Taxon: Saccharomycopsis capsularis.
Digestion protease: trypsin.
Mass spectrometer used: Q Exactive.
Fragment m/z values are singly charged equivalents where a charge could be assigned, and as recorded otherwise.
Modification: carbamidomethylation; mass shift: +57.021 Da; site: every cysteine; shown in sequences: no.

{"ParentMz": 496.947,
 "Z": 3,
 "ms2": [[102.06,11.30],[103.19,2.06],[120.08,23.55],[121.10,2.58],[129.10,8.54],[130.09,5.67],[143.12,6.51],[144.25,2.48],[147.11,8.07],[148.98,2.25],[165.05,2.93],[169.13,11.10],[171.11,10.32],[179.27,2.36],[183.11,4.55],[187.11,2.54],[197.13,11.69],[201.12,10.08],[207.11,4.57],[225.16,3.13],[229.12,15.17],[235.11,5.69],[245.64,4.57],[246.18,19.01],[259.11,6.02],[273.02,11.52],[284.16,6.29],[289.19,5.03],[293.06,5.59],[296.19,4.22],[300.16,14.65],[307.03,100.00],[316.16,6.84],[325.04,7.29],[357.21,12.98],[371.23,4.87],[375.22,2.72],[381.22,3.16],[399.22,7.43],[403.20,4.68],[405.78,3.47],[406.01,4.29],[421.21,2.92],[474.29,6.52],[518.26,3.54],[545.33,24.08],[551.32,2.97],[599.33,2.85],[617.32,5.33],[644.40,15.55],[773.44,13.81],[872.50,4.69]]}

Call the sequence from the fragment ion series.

A neutral mass of 1487.819 Da follows from the precursor at m/z 496.947 with charge 3+.

From the C-terminus, the y series, with water plus one proton (19.018) as its origin:
y1 147.11: +128.09 = K
y2 246.18: +99.07 = V
y3 375.22: +129.04 = E
y4 474.29: +99.07 = V
y5 545.33: +71.04 = A
y6 644.40: +99.07 = V
y7 773.44: +129.04 = E
y8 872.50: +99.06 = V
Step from the final y ion to the whole peptide (MH+): 616.33 = a gap (residues unknown)

b series from the N-terminal end, starting value H+ (1.007):
b2 235.11: +234.10 = a gap that could be A + Y, or F + S, or H + P
b4 421.21: +186.10 = a gap that could be S + V
b5 518.26: +97.05 = P
b6 617.32: +99.06 = V

Combined: {234.10}{186.10}PVVEVAVEVK. These steps give only the mass of each gap.

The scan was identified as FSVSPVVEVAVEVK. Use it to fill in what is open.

Gap 234.10 -> FS (234.100)
Gap 186.10 -> VS (186.100)
The whole peptide comes to 1487.824 Da, against 1487.819 measured.

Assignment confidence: very high
Fragment annotation:
102.06: E immonium
120.08: F immonium
129.10: y1-H2O
130.09: y1-NH3
147.11: y1
207.11: a2
235.11: b2
246.18: y2
284.16: int(VSP)
300.16: int(EVA)
316.16: b3-H2O
357.21: y3-H2O
375.22: y3
399.22: int(VEVA)
403.20: b4-H2O
421.21: b4
474.29: y4
518.26: b5
545.33: y5
617.32: b6
644.40: y6
773.44: y7
872.50: y8